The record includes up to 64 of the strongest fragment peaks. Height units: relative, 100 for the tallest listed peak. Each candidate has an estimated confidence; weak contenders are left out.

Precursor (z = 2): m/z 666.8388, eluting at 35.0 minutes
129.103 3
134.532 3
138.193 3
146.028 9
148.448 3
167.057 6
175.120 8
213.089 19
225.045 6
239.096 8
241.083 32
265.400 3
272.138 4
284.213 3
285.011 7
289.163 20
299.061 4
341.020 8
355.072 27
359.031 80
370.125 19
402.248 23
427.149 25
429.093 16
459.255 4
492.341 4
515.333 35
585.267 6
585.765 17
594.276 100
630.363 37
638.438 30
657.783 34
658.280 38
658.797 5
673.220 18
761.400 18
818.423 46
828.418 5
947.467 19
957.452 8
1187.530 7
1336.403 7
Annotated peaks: 175.120 y1+ | 272.138 y2-NH3+ | 289.163 y2+ | 402.248 y3+ | 515.333 y4+ | 594.276 y10-NH3++ | 630.363 y5+ | 761.400 y6+ | 818.423 y7+ | 947.467 y8+
Call: KQEEGMDLINR
Reliability: 99%
Modifications: none
Molecular formula: C54H93N17O20S
Mass error: +9.5 ppm
Matched intensity: 40%
Cleavages seen: 8 of 10
Taxon: Homo sapiens
Observed mass: 1331.663 Da
Residues the ladder does not order: K1-E3

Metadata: Source species: Homo sapiens. Fragmented by HCD.